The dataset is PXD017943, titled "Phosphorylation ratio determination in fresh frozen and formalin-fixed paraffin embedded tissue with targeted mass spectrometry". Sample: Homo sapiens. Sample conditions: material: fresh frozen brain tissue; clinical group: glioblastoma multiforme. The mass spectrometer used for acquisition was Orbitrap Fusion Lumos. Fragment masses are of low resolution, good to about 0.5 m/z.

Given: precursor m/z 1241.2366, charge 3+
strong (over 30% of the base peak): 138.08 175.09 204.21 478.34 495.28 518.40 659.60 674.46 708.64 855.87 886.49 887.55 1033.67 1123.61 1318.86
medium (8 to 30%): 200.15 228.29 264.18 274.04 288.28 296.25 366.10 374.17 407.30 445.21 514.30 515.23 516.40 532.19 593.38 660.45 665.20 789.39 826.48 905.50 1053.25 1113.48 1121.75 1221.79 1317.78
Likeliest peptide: unidentified
Precursor neutral mass: 3720.688 Da